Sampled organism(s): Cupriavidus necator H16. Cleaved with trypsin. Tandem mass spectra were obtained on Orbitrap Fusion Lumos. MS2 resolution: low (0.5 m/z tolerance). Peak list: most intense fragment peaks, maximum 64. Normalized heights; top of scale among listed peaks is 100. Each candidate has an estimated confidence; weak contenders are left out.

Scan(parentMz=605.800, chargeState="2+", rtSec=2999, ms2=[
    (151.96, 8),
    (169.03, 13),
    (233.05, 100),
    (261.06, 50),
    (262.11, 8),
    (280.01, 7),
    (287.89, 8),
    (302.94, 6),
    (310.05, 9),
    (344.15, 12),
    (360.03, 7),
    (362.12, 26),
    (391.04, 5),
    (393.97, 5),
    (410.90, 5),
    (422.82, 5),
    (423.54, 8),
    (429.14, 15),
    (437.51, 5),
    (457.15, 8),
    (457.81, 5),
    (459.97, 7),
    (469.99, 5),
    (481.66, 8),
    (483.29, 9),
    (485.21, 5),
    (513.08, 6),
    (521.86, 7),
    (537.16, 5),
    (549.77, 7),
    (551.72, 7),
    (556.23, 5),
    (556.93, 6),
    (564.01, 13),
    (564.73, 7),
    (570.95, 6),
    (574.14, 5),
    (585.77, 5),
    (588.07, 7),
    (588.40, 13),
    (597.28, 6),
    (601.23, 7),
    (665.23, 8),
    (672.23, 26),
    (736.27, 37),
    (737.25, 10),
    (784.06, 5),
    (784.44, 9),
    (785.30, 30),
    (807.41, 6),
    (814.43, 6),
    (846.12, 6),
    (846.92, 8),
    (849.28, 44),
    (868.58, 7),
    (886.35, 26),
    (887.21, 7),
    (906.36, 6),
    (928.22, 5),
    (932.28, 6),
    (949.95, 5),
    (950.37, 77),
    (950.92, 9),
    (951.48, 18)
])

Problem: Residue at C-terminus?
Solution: R = arginine.

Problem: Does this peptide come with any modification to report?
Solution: Yes (oxidation on M1 and oxidation on M8).

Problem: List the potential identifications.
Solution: M(+15.99)ITIATNM(+15.99)AGR (99%)

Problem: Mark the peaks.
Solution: y6 (665.23), y7 (736.27), y8 (849.28), y9 (950.37), b2 (261.06), b3 (362.12), b3-H2O (344.15), b4-H2O (457.15), a2 (233.05), y7 isotope (737.25)

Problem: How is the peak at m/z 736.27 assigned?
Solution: m/z 736.27 is due to y7, that is, the last 7 residues (ATNMAGR), charge 1+.